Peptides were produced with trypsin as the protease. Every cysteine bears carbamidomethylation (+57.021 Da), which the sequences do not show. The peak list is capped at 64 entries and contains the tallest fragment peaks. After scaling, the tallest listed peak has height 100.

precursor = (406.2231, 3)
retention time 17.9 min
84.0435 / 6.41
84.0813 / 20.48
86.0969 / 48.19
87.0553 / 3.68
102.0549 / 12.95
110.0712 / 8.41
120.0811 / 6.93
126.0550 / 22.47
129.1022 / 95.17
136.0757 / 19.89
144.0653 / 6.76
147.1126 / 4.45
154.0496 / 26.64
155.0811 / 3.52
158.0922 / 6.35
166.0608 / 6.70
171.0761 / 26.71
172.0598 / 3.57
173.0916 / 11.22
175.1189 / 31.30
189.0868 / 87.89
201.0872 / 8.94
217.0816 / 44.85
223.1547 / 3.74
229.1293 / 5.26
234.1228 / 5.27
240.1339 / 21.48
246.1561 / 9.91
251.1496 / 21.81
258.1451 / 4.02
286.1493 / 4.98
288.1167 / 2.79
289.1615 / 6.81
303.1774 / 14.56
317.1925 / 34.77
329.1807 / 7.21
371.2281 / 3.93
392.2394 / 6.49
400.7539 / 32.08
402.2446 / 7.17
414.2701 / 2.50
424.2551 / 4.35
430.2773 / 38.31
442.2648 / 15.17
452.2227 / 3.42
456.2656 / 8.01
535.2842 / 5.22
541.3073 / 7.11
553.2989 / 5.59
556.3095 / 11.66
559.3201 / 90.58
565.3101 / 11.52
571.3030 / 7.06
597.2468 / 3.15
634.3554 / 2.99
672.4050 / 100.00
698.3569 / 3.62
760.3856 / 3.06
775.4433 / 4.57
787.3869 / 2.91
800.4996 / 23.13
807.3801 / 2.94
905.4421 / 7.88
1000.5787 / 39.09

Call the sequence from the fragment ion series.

The precursor m/z of 406.2231 at charge 3+ translates to a neutral mass of 1215.647 Da.

y series | from C-terminus | start H2O + H+ (19.018):
y1 175.1189: +156.1011 = R
y2 246.1561: +71.0372 = A
y3 317.1925: +71.0364 = A
y4 430.2773: +113.0848 = L/I
y5 559.3201: +129.0428 = E
y6 672.4050: +113.0849 = L/I
y7 800.4996: +128.0946 = K
y9 1000.5787: +200.0791 = a mass that would fit A + E
The last y ion falls 216.08 short of MH+, which corresponds to a mass that would fit D + T, or E + S

b ladder (N-terminus first), start = proton (1.007):
b2 217.0816: +216.0743 = a mass that would fit D + T, or E + S
b3 288.1167: +71.0351 = A
b 787.3869: +499.2702 = unidentified residues

b 288.1167 plus y 800.4996 differs from the neutral mass plus two protons by 129.05 = E

That gives (216.0743 Da)AEKLELAAR; these steps do not settle the rest. Leu and Ile weigh the same, so both are written L.

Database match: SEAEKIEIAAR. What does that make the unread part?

216.0743 Da is SE, whose residues add up to 216.075.
Peptide mass: 1215.646 Da (calculated).

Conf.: confident, 99%
Identified fragments:
84.0435: immonium E-H2O
84.0813: immonium K-NH3
86.0969: immonium L/I
102.0549: immonium E
158.0922: y1-NH3
173.0916: EA-CO internal
175.1189: y1
189.0868: a2
201.0872: EA internal
217.0816: b2
229.1293: y2-NH3
240.1339: EK-H2O internal
246.1561: y2
258.1451: EK internal
288.1167: b3
317.1925: y3
329.1807: AEK internal
371.2281: EKI internal
392.2394: y7-NH3++
400.7539: y7++
430.2773: y4
442.2648: AEKI internal
456.2656: y8-H2O++
541.3073: y5-H2O
556.3095: y10-H2O++
559.3201: y5
565.3101: y10++
672.4050: y6
787.3869: b7
800.4996: y7
1000.5787: y9